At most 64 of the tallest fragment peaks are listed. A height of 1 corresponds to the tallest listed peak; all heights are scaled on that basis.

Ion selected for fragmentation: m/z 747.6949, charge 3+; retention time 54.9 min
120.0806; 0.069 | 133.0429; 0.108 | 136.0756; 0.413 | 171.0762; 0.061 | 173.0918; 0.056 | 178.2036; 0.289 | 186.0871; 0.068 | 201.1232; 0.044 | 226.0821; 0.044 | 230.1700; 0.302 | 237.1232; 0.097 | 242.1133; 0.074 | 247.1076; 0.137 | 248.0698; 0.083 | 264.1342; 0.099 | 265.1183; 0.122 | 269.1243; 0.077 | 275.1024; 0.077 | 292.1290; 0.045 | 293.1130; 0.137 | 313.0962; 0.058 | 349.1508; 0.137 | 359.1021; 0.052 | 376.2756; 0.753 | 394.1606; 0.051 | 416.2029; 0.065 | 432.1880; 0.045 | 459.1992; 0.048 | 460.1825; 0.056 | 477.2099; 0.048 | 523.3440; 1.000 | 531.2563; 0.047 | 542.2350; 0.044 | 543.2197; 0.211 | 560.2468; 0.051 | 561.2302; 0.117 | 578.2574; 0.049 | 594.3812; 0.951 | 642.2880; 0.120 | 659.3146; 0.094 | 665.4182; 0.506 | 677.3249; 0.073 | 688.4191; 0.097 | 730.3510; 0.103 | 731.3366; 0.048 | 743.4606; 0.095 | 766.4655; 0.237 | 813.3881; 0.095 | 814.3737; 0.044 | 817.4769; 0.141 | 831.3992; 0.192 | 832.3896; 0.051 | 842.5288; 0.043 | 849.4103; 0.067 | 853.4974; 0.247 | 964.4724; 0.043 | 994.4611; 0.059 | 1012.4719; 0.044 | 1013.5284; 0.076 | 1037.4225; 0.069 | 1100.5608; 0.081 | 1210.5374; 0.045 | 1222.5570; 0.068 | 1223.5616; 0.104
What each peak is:
120.0806,imm(F)
133.0429,imm(C(cam))
136.0756,imm(Y)
173.0918,int. AT
186.0871,int. GQ
201.1232,int. TV
230.1700,tag ion
237.1232,int. TY-CO
247.1076,int. TY-H2O
248.0698,int. SC[Carbamidomethyl]
264.1342,a2
265.1183,int. TY
275.1024,b2-NH3
292.1290,b2
293.1130,int. YE
349.1508,b3
376.2756,y1
394.1606,int. TYE
459.1992,b4-H2O
460.1825,b4-NH3
477.2099,b4
523.3440,y2
560.2468,b5-H2O
561.2302,b5-NH3
578.2574,b5
594.3812,y3
659.3146,b6-H2O
665.4182,y4
677.3249,b6
730.3510,b7-H2O
731.3366,b7-NH3
766.4655,y5
831.3992,b8-H2O
832.3896,b8-NH3
849.4103,b8
853.4974,y6
994.4611,b9-H2O
1012.4719,b9
1013.5284,y7
1100.5608,y8
1210.5374,b11-H2O
Match: QYGQTVATYESC[Carbamidomethyl]STAAFK[TMT6plex]
ID confidence: 0.99
Not ruled out: none in contention
PTMs: carbamidomethylation on C12 and a TMT 6/10/11-plex tag on K18; Formula: C95[13C]4H150N23[15N]O33S; Calculated mass: 2240.0622 Da; Error: +0.3 ppm; Intensity explained: 78%; Taxon: Mus musculus

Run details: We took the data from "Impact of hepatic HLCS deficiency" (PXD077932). Species: Mus musculus. Proteins were subjected to digestion with trypsin. Fragmentation by HCD; spectra measured on Orbitrap Fusion Lumos.